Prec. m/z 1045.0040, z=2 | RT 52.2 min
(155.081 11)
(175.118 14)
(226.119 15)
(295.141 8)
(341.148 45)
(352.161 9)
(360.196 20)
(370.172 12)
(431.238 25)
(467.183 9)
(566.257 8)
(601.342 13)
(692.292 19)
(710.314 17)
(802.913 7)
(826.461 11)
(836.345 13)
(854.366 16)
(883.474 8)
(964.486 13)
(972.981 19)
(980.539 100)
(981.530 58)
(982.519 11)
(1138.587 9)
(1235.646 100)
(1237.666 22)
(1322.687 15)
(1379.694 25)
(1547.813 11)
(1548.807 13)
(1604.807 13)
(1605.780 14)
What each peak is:
* 175.118 = y1
* 360.196 = y3
* 431.238 = y4
* 601.342 = y6
* 826.461 = y8
* 883.474 = y9
* 980.539 = y10
* 1138.587 = y12
* 1235.646 = y13
* 1322.687 = y14
* 1379.694 = y15
* 1547.813 = y17
* 1604.807 = y18
* 802.913 = y18^2+
* 972.981 = y22^2+
* 370.172 = b5
* 710.314 = b9
* 854.366 = b11
* 964.486 = y22-NH3^2+
* 352.161 = b5-H2O
* 467.183 = b6-H2O
* 692.292 = b9-H2O
* 836.345 = b11-H2O
* 155.081 = int(PG)
* 226.119 = int(PQ)
* 341.148 = int(PGAD)
* 1548.807 = y17 M+1
ID: GSPGADGPAGSPGTPGPQGIAGQR
Certainty: 0.99
Lower-ranked matches: none close
Formula: C86H137N29O32 | Cleavages seen: 15 of 23 | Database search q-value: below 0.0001 | Protein match: Collagen alpha-1(I) chain (Col1a1, P02454) | Protein positions: 924-947 | Taxon: Rattus norvegicus | Stretches of unproven order: G1-S2, P3-A5, P8-A9, G13-T14, P17-Q18, G19-I20, G22-Q23

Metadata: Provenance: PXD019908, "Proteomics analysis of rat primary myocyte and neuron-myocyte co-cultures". Taxonomy: Rattus norvegicus. The study asks how sympathetic neurons affect cardiomyocyte network dynamics and conduction, using neonatal rat cardiomyocyte monocultures and sympathetic stellate neuron–cardiomyocyte co-cultures. Label-free proteomics compared co-cultures with myocyte monocultures. Only the co-culture runs are in this set. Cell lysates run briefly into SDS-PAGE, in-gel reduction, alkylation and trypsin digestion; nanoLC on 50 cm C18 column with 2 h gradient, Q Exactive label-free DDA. Digestion protease: trypsin. The peptides were measured on Q Exactive.